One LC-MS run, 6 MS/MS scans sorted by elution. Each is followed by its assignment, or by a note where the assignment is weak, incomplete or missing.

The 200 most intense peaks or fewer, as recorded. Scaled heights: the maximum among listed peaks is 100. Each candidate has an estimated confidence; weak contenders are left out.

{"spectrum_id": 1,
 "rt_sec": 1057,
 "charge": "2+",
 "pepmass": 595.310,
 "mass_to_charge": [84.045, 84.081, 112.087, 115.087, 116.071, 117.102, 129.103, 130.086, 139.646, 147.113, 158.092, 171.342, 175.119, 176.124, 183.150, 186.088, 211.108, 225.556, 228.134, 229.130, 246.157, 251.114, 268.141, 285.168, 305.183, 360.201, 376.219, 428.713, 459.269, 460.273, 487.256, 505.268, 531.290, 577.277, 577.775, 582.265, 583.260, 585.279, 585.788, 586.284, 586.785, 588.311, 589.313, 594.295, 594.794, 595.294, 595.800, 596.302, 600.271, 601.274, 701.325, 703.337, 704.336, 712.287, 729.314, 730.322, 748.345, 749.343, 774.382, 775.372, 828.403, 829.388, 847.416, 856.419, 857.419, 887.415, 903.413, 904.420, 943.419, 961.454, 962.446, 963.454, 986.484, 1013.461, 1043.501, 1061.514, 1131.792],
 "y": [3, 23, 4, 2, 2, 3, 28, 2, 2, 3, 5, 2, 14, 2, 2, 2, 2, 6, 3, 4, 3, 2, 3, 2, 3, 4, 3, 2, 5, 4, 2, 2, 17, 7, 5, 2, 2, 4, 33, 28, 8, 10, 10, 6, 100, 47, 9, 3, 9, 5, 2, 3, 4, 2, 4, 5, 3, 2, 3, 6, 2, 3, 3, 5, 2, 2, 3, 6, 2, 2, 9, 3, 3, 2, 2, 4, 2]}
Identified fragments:
ion	m/z
y1	147.113
y3	305.183
y4	376.219
y5	505.268
y7	748.345
y8	847.416
y9	962.446
y10	1061.514
b10	1043.501
y1-H2O	129.103
y1-NH3	130.086
y5-H2O	487.256
Imm-E-H2O	84.045
Imm-K-NH3	84.081
y7 13C	749.343
y9 13C	963.454
Sequence: KVDVQN[Deamidated]EAGTK, 80% / KVDVQ[Deamidated]NEAGTK, 10%
The peaks do not settle the modification site.

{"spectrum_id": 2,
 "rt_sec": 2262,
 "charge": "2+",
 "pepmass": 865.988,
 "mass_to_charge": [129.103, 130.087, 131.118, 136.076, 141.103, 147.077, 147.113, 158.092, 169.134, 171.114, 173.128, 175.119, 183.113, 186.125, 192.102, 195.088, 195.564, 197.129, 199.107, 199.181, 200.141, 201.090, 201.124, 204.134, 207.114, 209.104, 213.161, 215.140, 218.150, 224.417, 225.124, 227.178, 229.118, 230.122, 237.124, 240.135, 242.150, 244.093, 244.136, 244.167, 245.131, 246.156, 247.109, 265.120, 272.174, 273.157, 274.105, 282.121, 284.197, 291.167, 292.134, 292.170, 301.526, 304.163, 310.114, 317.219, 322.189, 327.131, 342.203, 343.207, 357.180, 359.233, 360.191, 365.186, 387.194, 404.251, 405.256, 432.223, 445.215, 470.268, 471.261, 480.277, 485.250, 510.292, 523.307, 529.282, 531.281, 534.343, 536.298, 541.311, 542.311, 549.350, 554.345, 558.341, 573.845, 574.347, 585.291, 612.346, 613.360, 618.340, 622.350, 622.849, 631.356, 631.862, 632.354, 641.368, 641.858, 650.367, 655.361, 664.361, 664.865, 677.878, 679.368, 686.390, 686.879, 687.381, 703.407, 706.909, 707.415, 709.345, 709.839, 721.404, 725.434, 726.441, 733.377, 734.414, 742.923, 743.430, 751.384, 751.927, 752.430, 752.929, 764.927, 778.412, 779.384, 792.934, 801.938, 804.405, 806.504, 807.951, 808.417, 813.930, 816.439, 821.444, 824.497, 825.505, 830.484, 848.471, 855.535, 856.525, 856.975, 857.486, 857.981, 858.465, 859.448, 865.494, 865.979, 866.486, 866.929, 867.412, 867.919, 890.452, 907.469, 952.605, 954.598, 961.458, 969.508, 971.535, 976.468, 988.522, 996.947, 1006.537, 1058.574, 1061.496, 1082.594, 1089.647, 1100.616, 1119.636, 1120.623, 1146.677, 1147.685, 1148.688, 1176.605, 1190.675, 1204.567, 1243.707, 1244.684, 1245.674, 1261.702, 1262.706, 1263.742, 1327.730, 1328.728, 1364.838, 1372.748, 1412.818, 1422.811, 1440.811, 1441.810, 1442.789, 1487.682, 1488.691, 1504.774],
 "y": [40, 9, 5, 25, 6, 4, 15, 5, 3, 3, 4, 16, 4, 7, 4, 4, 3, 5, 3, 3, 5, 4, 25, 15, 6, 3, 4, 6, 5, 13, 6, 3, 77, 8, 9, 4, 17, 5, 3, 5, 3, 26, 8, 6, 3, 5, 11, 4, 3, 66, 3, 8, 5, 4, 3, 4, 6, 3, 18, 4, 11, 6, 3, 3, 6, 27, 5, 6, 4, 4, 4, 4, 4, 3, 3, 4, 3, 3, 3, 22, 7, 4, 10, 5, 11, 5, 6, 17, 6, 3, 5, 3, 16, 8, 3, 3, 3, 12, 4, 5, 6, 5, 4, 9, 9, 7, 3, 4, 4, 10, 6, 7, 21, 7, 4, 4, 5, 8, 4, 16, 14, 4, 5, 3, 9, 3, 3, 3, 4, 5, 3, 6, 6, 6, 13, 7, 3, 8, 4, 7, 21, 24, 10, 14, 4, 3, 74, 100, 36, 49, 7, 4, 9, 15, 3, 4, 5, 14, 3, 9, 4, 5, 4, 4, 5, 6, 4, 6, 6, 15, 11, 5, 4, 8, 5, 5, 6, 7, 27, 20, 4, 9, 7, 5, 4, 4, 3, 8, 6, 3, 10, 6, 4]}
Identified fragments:
ion	m/z
y1	147.113
y2	204.134
y3	291.167
y4	404.251
y5	541.311
y6	612.346
y7	725.434
y8	824.497
y9	952.605
y10	1089.647
y11	1146.677
y11++	573.845
y12	1261.702
y12++	631.356
y14++	751.927
y15++	816.439
b2	229.118
b3	342.203
b4	470.268
b5	585.291
b7	779.384
b8	907.469
b9	1006.537
b10	1119.636
b11	1190.675
b12	1327.730
b12++	664.361
b13	1440.811
b15++	792.934
y1-H2O	129.103
y1-NH3	130.087
y2-H2O	186.125
y3-H2O	273.157
y5-H2O	523.307
y7-H2O	707.415
y8-H2O	806.504
y12-H2O	1243.707
y12-NH3	1244.684
y12-H2O++	622.350
y13-NH3	1372.748
y13-H2O++	686.390
y13-NH3++	686.879
y14-H2O++	742.923
b8-NH3	890.452
b9-H2O	988.522
b12-H2O++	655.361
b13-H2O	1422.811
a2	201.124
precursor-H2O++	856.975
precursor++	865.979
GH internal	195.088
AH internal	209.104
VL internal	213.161
LQ internal	242.150
QN[Deamidated] internal	244.093
VLA internal	284.197
N[Deamidated]GH internal	310.114
LAH internal	322.189
LQN[Deamidated] internal	357.180
b2 13C	230.122
y3 13C	292.170
b3 13C	343.207
y4 13C	405.256
y5 13C	542.311
y11++ 13C	574.347
y12-H2O++ 13C	622.849
y12++ 13C	631.862
b12++ 13C	664.865
y13-NH3++ 13C	687.381
y7 13C	726.441
y14-H2O++ 13C	743.430
y14++ 13C	752.430
y14++ 13C2	752.929
y8 13C	825.505
precursor++ 13C	866.486
y11 13C	1147.685
y11 13C2	1148.688
y12 13C	1262.706
b12 13C	1328.728
b13 13C	1441.810
Sequence: VELQN[Deamidated]GHKVLAHISGK, 99%
Formula: C76H127N23O23
Protein: Translation initiation factor IF-1 (infA, A0ABY6IA40)
Protein's organism: Streptomyces peucetius
Residues the ladder does not order: none

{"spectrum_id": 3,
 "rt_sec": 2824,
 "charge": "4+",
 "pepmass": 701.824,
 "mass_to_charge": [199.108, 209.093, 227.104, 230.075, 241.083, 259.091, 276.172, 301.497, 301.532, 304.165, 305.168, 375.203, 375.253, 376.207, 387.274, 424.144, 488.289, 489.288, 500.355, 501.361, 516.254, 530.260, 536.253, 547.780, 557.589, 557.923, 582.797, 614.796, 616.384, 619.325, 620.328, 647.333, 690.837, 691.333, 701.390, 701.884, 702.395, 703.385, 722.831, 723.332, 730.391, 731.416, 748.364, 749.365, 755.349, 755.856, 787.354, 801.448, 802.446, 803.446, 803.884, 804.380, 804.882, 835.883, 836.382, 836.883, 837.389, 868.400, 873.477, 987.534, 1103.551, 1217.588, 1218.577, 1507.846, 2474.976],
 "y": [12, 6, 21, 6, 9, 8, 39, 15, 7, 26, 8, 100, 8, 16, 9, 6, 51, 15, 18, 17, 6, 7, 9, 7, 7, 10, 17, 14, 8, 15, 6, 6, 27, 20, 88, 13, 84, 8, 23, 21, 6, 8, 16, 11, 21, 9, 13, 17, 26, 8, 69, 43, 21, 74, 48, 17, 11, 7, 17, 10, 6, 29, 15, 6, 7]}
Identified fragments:
ion	m/z
y11++	614.796
y13++	722.831
y14++	787.354
y15++	835.883
y15+++	557.589
b2	304.165
b3	375.203
b4	488.289
b5	619.325
b6	748.364
y11-CH4SO++	582.797
y13-CH4SO++	690.837
y15-CH4SO++	803.884
a2	276.172
EP-CO internal	199.108
EP-H2O internal	209.093
EP internal	227.104
EE-H2O internal	241.083
EE internal	259.091
b2 13C	305.168
b3 13C	376.207
b4 13C	489.288
y15+++ 13C	557.923
b5 13C	620.328
y13-CH4SO++ 13C	691.333
y13++ 13C	723.332
b6 13C	749.365
y15-CH4SO++ 13C	804.380
y15-CH4SO++ 13C2	804.882
y15++ 13C	836.382
y15++ 13C2	836.883
y15++ 13C3	837.389
Sequence: [Carbamidomethyl]-FVALMEAGEEPESEAAM[Oxidation]AAAEEHRR, 40%

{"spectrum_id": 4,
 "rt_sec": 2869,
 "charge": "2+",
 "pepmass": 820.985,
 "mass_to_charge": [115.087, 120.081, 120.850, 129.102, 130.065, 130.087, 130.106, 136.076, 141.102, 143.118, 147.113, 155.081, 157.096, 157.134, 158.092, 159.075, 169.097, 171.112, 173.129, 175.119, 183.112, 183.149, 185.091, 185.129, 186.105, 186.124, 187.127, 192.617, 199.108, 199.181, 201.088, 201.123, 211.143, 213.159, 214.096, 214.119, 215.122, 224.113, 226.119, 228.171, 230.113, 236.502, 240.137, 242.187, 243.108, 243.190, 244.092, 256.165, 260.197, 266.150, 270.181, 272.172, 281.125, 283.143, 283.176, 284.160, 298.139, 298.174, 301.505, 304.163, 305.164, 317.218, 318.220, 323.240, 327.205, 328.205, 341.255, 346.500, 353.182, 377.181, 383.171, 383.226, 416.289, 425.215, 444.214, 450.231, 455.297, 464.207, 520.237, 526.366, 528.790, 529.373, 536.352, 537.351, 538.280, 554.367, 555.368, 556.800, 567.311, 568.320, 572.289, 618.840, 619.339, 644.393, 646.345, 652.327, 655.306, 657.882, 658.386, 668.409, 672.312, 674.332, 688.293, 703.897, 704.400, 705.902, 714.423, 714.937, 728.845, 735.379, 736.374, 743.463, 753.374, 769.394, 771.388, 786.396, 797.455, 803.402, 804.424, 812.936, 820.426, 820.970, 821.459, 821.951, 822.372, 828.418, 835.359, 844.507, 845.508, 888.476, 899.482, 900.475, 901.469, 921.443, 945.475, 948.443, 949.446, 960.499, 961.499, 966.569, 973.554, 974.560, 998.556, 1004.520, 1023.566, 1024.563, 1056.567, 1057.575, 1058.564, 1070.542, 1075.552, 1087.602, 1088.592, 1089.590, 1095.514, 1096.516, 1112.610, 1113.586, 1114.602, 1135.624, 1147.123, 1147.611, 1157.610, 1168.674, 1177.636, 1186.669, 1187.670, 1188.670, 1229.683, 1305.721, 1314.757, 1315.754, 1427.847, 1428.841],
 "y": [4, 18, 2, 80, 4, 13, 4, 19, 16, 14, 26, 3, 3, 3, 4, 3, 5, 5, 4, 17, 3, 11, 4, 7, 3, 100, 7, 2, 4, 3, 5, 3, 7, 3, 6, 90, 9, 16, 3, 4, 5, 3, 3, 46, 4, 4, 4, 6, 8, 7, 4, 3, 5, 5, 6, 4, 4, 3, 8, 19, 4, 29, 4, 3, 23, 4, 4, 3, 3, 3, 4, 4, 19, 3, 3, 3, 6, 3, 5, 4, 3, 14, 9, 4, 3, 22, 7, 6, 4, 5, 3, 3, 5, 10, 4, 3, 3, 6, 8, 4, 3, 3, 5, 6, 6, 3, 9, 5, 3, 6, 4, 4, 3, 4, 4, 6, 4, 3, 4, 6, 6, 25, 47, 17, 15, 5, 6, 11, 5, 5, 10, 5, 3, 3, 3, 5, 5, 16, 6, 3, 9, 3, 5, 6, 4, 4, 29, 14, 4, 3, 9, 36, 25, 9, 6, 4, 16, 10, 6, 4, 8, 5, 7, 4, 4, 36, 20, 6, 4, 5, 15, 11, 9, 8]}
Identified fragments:
ion	m/z
y1	147.113
y2	260.197
y3	317.218
y4	416.289
y5	529.373
y6	644.393
y7	743.463
y8	844.507
y9	973.554
y10	1087.602
y11	1186.669
y12	1314.757
y12++	657.882
y13	1427.847
y13++	714.423
b2	214.119
b3	327.205
b4	455.297
b5	554.367
b6	668.409
b7	797.455
b10	1112.610
b10++	556.800
y1-H2O	129.102
y1-NH3	130.087
y2-H2O	242.187
y11-H2O	1168.674
y13-NH3++	705.902
b5-H2O	536.352
a2	186.124
GI-CO internal	143.118
VG internal	157.096
GI internal	171.112
TV-CO internal	173.129
TV-H2O internal	183.112
TV internal	201.123
VL internal	213.159
KV internal	228.171
NE internal	244.092
IVG internal	270.181
VLK internal	341.255
y1-H2O 13C	130.106
a2 13C	187.127
b2 13C	215.122
y2-H2O 13C	243.190
y3 13C	318.220
b3 13C	328.205
b5-H2O 13C	537.351
b5 13C	555.368
y12++ 13C	658.386
y8 13C	845.508
y9 13C	974.560
y11 13C	1187.670
y11 13C2	1188.670
y12 13C	1315.754
y13 13C	1428.841
Sequence: [Carbamidomethyl]-GVLKVNETVDIVGIK, 75%

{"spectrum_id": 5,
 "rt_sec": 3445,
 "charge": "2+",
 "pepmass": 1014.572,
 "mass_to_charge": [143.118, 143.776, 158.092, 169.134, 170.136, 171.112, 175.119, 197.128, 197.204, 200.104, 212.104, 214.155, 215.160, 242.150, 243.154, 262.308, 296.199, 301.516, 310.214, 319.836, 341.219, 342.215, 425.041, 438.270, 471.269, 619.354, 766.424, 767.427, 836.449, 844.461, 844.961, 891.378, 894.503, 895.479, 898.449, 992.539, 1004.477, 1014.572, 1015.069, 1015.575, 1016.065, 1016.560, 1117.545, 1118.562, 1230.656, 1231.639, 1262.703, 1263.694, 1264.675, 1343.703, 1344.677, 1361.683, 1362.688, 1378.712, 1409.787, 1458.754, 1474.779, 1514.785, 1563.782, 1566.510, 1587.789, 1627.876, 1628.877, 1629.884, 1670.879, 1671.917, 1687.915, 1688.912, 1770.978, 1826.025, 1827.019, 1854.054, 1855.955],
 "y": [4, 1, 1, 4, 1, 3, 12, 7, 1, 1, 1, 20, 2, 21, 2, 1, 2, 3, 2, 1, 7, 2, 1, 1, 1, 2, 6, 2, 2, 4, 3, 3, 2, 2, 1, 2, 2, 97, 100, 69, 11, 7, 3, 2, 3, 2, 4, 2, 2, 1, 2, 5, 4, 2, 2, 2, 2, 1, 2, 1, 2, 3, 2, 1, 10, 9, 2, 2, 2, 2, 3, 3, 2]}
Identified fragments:
ion	m/z
y1	175.119
y5	619.354
y6	766.424
y7	895.479
y11	1378.712
y14	1687.915
y14++	844.461
b2	242.150
b3	341.219
b4	438.270
b11	1262.703
b12	1409.787
y1-NH3	158.092
y3-NH3	342.215
y11-NH3	1361.683
y12-NH3	1474.779
y14-NH3	1670.879
a2	214.155
precursor++	1014.572
VP-CO internal	169.134
VP internal	197.128
VPV internal	296.199
IVP internal	310.214
VP-CO internal 13C	170.136
a2 13C	215.160
b2 13C	243.154
y6 13C	767.427
y14++ 13C	844.961
precursor++ 13C	1015.069
precursor++ 13C2	1015.575
y11-NH3 13C	1362.688
y14 13C	1688.912
Sequence: [Carbamidomethyl]-AIVPVLPTREEFPYAIR, 70%

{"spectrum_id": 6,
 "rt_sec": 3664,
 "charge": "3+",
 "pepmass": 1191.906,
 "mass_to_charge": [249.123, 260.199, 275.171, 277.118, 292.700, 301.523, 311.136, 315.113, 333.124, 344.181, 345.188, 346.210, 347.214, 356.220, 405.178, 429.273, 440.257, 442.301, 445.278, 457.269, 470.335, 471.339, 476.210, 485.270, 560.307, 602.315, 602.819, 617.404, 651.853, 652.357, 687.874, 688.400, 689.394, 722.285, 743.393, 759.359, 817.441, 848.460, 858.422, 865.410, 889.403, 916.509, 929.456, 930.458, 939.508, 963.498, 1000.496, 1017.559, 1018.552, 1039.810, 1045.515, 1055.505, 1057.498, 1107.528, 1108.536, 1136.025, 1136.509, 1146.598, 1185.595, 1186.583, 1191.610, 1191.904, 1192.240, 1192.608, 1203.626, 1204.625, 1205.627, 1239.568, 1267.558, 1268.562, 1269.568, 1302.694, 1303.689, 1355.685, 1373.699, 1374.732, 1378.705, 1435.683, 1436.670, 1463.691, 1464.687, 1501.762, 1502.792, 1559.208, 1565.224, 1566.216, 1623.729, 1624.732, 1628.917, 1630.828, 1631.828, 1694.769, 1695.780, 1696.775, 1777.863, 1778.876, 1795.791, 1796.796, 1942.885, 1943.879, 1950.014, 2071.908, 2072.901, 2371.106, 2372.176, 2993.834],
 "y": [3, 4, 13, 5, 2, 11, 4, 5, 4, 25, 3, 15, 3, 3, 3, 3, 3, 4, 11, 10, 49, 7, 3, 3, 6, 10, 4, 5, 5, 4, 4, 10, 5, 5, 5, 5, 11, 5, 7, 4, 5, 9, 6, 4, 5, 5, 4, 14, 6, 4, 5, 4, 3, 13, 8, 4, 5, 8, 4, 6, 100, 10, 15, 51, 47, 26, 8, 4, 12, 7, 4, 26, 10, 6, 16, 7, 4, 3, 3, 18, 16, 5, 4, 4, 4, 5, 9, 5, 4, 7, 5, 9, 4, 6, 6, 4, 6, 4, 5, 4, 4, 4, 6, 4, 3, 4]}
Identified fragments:
ion	m/z
y3	275.171
y4	346.210
y5	445.278
y6	560.307
y7	688.400
y8	817.441
y9	916.509
y10	1017.559
y11	1146.598
y12	1203.626
y12++	602.315
y13	1302.694
y13++	651.853
y15	1501.762
y16	1630.828
y17	1777.863
y19	1950.014
y20++	1055.505
b3	344.181
b4	457.269
b9	1107.528
b10	1267.558
b12	1463.691
b13	1623.729
b14	1694.769
b15	1795.791
b16	1942.885
b17	2071.908
b19++	1136.025
y12-H2O	1185.595
y12-NH3	1186.583
b15-H2O++	889.403
a4	429.273
a10	1239.568
a12	1435.683
TF internal	249.123
FE internal	277.118
C[Carbamidomethyl]AT-H2O internal	315.113
C[Carbamidomethyl]AT internal	333.124
LEL internal	356.220
FEQ internal	405.178
b3 13C	345.188
y4 13C	347.214
y12++ 13C	602.819
y13++ 13C	652.357
b9 13C	1108.536
y12 13C	1204.625
y12 13C2	1205.627
b10 13C	1268.562
b10 13C2	1269.568
y13 13C	1303.689
b12 13C	1464.687
b13 13C	1624.732
y16 13C	1631.828
b14 13C	1695.780
b14 13C2	1696.775
y17 13C	1778.876
b15 13C	1796.796
b16 13C	1943.879
b17 13C	2072.901
Sequence: TLELYEDSRC[Carbamidomethyl]PVC[Carbamidomethyl]ATFEQAVGETVEKDVAAGK picked at isotope +1, 98%
Formula: C152H242N40O55S2
Residues the ladder does not order: T1-E3, Y5-R9, P11-V12, Q18-A19, A30-K32

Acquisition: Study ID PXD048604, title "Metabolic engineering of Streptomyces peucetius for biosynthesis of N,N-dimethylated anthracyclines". Sampled organism(s): Streptomyces peucetius subsp. caesius. Cleaved with trypsin. Spectra were acquired by HCD fragmentation; the instrument was Q Exactive HF.